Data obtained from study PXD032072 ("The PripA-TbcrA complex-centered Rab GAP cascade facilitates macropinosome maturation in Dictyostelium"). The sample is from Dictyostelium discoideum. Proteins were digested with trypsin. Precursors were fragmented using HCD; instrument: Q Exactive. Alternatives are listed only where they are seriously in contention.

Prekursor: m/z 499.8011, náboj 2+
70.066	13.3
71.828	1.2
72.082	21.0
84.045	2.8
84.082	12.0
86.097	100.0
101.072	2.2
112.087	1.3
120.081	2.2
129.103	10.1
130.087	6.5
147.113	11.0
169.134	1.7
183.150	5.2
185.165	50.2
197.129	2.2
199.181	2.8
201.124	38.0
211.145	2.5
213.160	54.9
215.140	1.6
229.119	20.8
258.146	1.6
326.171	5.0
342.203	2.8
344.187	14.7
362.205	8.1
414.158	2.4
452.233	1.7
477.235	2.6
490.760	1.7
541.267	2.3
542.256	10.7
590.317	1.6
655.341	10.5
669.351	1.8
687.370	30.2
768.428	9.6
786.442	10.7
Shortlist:
  IVVPLDSQK (confidence 99%)
Mods: none | Monoisotopic mass: 997.5808 Da | Precursor error: +6.9 ppm | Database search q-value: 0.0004 | From protein: RNA-binding region RNP-1 domain-containing protein (DDB_G0279539, B0G128)
Ions assigned: 70.066 -> immonium P, 72.082 -> immonium V, 84.045 -> immonium Q-NH3, 84.082 -> immonium K-NH3, 86.097 -> immonium L/I, 101.072 -> immonium Q, 129.103 -> y1-H2O, 130.087 -> y1-NH3, 147.113 -> y1, 169.134 -> int(VP-CO), 183.150 -> int(PL-CO), 185.165 -> a2, 197.129 -> int(VP), 201.124 -> int(LD-CO), 211.145 -> int(PL), 213.160 -> b2, 229.119 -> int(LD), 258.146 -> y2-NH3, 326.171 -> int(PLD), 344.187 -> y6²⁺, 362.205 -> y3, 477.235 -> y4, 541.267 -> int(PLDSQ), 590.317 -> y5, 687.370 -> y6, 768.428 -> y7-H2O, 786.442 -> y7